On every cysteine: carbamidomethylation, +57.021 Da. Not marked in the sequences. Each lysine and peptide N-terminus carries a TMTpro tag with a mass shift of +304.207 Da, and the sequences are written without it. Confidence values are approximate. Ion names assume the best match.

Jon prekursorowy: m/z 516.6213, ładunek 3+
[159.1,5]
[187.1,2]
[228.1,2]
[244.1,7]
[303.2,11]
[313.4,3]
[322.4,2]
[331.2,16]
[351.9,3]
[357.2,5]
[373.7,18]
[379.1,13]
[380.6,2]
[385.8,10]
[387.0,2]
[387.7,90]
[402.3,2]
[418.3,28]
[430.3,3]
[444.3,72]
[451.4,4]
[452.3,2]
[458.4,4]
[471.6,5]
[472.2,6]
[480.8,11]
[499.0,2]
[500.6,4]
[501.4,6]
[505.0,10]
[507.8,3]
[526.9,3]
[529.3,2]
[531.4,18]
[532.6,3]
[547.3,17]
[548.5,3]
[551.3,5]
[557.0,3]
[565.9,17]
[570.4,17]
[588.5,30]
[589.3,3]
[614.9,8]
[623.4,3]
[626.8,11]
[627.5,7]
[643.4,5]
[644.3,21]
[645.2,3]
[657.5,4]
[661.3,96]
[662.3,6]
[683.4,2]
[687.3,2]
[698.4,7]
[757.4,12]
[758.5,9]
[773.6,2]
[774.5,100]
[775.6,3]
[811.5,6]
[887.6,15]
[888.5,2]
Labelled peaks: y2 +QR 303.2, y3 +D 418.3, y4 +E 547.3, y5 +N 661.3, y5(2+) 331.2, y6(2+) +L 387.7, y7(2+) +W 480.8, b2 +LI 531.4, b3 +G 588.5, b4 +W 774.5, b5 +L 887.6, b5(2+) 444.3, b8(2+) +NED 623.4, y5-NH3 644.3, y6-NH3 757.4, b3-H2O 570.4, y9(2+) or b7(2+) 565.9, Imm-W 159.1, b2 iso1 532.6, y4 iso1 548.5, b3 iso1 589.3, y5-NH3 iso1 645.2, y5 iso1 662.3, b4 iso1 775.6, b5 iso1 888.5
Sequences that fit:
  LIGWLNEDQR	near certain, 99%
Mods: only the fixed ones
Precursor mass error: -0.5 ppm
Intensity explained: 76%
Backbone bonds with an ion: 7 of 9
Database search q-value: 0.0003
Organism: Homo sapiens

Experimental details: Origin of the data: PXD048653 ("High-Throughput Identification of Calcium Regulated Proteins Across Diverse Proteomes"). This sample is of Homo sapiens origin. Recorded for this sample: strain: HEK293T; material: cell lysate, soluble fraction after heating; treatment: thermal gradient 42-62 °C (PISA); fraction: 2. Proteolytic enzyme: trypsin. Recorded with CID fragmentation (instrument: Orbitrap Eclipse). Expect fragment mass errors of up to 0.5 m/z.